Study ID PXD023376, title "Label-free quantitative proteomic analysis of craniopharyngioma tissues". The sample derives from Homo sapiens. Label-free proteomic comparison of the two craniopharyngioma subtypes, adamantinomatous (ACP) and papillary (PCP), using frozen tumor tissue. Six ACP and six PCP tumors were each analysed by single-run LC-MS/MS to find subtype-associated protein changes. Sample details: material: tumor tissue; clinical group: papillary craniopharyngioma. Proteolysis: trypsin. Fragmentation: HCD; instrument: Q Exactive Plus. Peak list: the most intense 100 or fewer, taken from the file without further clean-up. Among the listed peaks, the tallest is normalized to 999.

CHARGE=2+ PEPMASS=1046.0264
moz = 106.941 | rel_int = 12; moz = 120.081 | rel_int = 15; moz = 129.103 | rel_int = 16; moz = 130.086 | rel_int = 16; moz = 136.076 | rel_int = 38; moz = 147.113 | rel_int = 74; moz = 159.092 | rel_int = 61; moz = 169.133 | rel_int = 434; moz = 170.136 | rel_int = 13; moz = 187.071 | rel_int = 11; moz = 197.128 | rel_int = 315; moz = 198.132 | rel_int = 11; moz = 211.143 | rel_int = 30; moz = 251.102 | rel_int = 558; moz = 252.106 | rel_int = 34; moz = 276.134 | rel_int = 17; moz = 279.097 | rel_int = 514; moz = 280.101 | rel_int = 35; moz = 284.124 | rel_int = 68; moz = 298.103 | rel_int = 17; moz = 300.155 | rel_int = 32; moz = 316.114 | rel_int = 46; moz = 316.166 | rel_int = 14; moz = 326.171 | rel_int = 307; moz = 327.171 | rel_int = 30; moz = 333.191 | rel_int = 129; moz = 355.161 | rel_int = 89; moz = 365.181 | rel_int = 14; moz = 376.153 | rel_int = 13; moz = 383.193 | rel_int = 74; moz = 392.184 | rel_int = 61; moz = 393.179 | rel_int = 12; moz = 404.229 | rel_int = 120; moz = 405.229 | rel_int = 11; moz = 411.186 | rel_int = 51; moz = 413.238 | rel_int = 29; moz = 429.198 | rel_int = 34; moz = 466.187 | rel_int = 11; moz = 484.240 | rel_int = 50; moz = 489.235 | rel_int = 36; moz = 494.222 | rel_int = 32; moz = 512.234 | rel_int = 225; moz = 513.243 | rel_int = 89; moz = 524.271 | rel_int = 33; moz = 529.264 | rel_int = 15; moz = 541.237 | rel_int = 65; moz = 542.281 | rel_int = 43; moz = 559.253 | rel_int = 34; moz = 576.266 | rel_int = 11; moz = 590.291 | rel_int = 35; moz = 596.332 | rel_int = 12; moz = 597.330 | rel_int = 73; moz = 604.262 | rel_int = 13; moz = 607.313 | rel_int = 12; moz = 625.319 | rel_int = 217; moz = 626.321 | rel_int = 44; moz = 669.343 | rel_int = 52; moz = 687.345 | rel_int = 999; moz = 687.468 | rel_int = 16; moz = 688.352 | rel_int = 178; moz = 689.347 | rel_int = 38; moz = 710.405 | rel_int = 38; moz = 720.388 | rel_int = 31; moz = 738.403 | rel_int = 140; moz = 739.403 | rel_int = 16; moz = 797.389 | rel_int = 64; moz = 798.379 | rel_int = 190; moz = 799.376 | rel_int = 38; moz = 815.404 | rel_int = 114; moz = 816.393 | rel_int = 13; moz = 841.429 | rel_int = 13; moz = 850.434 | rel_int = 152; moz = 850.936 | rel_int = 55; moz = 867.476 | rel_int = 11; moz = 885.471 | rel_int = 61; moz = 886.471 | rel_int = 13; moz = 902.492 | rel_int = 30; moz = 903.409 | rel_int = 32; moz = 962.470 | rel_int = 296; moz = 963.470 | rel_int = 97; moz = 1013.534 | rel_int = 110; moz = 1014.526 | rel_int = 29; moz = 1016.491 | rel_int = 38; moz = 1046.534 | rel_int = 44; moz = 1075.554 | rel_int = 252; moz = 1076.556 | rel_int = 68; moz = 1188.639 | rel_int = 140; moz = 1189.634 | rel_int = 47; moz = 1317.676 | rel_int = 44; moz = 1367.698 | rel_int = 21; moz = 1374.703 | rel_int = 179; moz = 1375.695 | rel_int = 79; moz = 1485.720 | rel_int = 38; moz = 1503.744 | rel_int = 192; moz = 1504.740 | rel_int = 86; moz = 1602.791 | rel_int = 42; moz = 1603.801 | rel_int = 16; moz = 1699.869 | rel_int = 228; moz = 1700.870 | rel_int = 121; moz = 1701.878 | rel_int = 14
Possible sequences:
#1 DYIPVEGELLFQPGEAWK [99%]
PTMs: none
Molecular formula: C99H143N21O29
Bonds covered: 15 of 17
Protein: Integrin beta-4 (ITGB4, P16144)
Species: Homo sapiens
Order taken from the database: D1-Y2, G14-E15
Peaks accounted for: 147.113 y1, 333.191 y2, 404.229 y3, 590.291 y5, 687.345 y6, 815.404 y7, 962.470 y8, 1075.554 y9, 1188.639 y10, 1317.676 y11, 1374.703 y12, 1503.744 y13, 1699.869 y15, 850.434 y15++, 279.097 b2, 392.184 b3, 489.235 b4, 903.409 b8, 1016.491 b9, 129.103 y1-H2O, 130.086 y1-NH3, 316.166 y2-NH3, 797.389 y7-H2O, 798.379 y7-NH3, 841.429 y15-H2O++, 251.102 a2, 169.133 int(PV-CO), 187.071 int(EG), 197.128 int(PV), 211.143 int(IP), 276.134 int(FQ), 284.124 int(PGE), 298.103 int(EGE-H2O), 300.155 int(GEL), 316.114 int(EGE), 326.171 int(PVE), 355.161 int(PGEA), 383.193 int(PVEG), 413.238 int(GELL), 429.198 int(EGEL), 512.234 int(PVEGE), 541.237 int(PGEAW), 625.319 int(PVEGEL), 120.081 Imm-F, 136.076 Imm-Y, 159.092 Imm-W, 170.136 int(PV-CO) iso1, 198.132 int(PV) iso1, 252.106 a2 iso1, 280.101 b2 iso1, 327.171 int(PVE) iso1, 405.229 y3 iso1, 626.321 int(PVEGEL) iso1, 688.352 y6 iso1, 799.376 y7-NH3 iso1, 850.936 y15++ iso1, 963.470 y8 iso1, 1076.556 y9 iso1, 1189.634 y10 iso1, 1375.695 y12 iso1, 1504.740 y13 iso1, 1700.870 y15 iso1, 1701.878 y15 iso2